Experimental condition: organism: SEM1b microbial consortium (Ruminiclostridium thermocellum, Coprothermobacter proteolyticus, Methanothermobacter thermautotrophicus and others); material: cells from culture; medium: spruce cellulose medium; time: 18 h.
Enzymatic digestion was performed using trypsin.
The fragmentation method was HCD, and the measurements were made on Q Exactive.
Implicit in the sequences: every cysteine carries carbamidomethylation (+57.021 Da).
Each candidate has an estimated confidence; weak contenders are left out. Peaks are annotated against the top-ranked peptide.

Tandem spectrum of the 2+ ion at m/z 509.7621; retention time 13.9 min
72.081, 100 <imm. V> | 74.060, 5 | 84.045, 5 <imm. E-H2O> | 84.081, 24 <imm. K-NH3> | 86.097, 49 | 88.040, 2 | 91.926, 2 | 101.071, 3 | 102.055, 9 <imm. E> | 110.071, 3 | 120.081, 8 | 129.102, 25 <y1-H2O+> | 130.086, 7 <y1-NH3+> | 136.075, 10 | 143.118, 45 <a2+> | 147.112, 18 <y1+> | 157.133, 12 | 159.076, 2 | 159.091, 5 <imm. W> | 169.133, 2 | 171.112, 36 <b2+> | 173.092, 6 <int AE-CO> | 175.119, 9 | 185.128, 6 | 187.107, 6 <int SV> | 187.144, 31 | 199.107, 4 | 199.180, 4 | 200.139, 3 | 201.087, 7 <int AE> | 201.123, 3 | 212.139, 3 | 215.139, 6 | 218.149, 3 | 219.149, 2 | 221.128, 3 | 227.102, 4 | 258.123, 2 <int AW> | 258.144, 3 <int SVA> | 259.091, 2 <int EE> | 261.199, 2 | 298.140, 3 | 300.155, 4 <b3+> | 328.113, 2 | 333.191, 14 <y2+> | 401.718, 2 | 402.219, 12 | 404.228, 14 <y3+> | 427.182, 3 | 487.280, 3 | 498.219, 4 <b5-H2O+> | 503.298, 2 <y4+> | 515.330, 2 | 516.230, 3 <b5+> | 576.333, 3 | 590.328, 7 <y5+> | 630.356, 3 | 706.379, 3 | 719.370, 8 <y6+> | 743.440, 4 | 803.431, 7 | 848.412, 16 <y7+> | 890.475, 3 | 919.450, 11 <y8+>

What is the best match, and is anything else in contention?
VAEESVAWK
Estimated probability: 99%